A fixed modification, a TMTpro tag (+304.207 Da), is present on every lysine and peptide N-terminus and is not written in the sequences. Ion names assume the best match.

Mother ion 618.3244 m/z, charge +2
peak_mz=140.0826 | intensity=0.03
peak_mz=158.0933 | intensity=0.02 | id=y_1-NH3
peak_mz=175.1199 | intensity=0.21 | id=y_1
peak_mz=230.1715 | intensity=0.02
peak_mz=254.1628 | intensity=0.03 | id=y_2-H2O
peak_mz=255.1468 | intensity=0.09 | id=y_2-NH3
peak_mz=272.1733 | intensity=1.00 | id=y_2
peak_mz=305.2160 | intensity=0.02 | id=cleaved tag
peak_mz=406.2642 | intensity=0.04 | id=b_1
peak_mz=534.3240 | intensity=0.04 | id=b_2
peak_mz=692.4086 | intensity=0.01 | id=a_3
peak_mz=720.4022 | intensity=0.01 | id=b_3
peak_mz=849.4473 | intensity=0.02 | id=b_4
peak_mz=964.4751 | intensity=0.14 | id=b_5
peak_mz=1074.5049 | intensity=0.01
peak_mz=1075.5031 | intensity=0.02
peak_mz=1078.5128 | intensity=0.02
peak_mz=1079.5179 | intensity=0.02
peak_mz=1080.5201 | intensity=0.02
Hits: {"TQWEDPR": "firm, 99%"}
PTMs: only the fixed ones
Mass error: +6.1 ppm
Matched intensity: 93%
Order not shown by the fragments: none

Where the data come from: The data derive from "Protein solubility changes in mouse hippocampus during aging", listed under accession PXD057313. The specimen is from Mus musculus. The sample: run type: fraction series; material: hippocampus; fraction: 27. Proteins were proteolysed with trypsin. Instrument: Orbitrap Exploris 480; fragmentation: HCD.